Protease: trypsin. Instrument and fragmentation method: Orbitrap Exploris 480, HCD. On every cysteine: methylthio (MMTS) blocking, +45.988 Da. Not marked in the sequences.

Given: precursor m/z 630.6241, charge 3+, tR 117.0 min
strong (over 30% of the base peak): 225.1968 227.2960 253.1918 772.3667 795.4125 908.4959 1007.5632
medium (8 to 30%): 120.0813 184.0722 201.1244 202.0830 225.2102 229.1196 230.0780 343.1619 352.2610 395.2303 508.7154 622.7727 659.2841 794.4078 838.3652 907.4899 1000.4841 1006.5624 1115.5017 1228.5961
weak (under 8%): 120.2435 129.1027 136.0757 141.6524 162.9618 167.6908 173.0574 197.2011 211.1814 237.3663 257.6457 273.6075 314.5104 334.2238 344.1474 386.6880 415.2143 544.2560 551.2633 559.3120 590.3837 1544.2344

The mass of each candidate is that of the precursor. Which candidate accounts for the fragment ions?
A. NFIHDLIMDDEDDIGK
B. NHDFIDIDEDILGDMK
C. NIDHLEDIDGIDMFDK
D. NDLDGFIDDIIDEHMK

D fits best.

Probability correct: 0.99
Ions assigned: imm(F) 120.0813, y1-H2O 129.1027, a2 202.0830, b2 230.0780, b3 343.1619, int DLD 344.1474, y6(2+) 386.6880, y3 415.2143, y4 544.2560, y5 659.2841, y6 772.3667, y8 1000.4841, y9 1115.5017, y10 1228.5961